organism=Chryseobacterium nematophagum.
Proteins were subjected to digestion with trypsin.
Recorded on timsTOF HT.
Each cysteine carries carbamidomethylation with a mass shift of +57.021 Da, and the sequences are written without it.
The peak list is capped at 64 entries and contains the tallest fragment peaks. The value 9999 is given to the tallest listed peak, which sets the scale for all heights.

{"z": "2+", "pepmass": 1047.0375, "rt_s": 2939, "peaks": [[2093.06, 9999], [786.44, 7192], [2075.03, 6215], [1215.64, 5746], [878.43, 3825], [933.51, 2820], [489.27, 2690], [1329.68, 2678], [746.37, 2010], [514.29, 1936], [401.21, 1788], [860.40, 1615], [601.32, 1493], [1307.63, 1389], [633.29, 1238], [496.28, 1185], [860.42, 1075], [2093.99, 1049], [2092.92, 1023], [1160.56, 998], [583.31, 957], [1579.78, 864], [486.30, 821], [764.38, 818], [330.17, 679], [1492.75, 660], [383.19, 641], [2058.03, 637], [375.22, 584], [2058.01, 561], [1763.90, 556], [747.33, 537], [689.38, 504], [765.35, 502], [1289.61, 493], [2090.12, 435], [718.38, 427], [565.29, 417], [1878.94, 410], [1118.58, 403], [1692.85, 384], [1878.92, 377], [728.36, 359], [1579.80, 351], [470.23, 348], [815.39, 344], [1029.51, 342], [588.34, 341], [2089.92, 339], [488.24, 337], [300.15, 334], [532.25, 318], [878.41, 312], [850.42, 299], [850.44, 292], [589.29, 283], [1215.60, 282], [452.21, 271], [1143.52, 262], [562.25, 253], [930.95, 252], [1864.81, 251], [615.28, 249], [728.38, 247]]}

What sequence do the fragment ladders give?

Precursor m/z 1047.0375 at 2+ works out to 2092.060 Da neutral mass.

Reading the y ions from the C-terminus, with water plus a proton (19.018) as the start:
y ion 375.22: +356.20 = a gap (residues unknown)
y ion 489.27: +114.05 = N
y ion 588.34: +99.07 = V
y ion 689.38: +101.04 = T
y ion 786.44: +97.06 = P
y ion 933.51: +147.07 = F
y ion 1118.58: +185.07 = tentatively A + N, or G + Q, order unknown
y ion 1215.64: +97.06 = P
y ion 1329.68: +114.04 = N
y ion 1492.75: +163.07 = Y
y ion 1579.78: +87.03 = S
y ion 1692.85: +113.07 = L/I
y ion 1763.90: +71.05 = A
y ion 1878.92: +115.02 = D
What is left from the last y ion to MH+: 214.15 = tentatively L/I + T, order unknown

b fragments, read from the N-terminus, starting with one proton (1.007):
b ion 330.17: +329.16 = a gap (residues unknown)
b ion 401.21: +71.04 = A
b ion 514.29: +113.08 = L/I
b ion 601.32: +87.03 = S
b ion 764.38: +163.06 = Y
b ion 878.43: +114.05 = N
b ion 1160.56: +282.13 = a gap (residues unknown)
b ion 1307.63: +147.07 = F

Putting the steps together: <214.15>DALSYNP<185.07>FPTVN<356.20>. This is not a full sequence. Mass does not tell L from I, so L stands for either.

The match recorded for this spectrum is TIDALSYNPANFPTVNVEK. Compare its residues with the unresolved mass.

214.15 = TI (calculated 214.132)
185.07 = AN (calculated 185.080)
356.20 = VEK (calculated 356.206)
The peptide's calculated mass is 2092.048 Da.

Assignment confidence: high, 99%
Peak identities:
ion	m/z
int IDA	300.15
b3	330.17
y3	375.22
b4-18	383.19
b4	401.21
a5	486.30
y4	489.27
b5-18	496.28
b5	514.29
b6-18	583.31
y5	588.34
b6	601.32
y6	689.38
b7-18	746.37
b7	764.38
y7	786.44
b8-18	860.42
b8	878.43
y17-18^2	930.95
y8	933.51
y10	1118.58
b11-17	1143.52
b11	1160.56
y11	1215.64
b12-18	1289.61
b12	1307.63
y12	1329.68
y13	1492.75
y14	1579.78
y15	1692.85
y16	1763.90
y17	1878.92
precursor	2093.06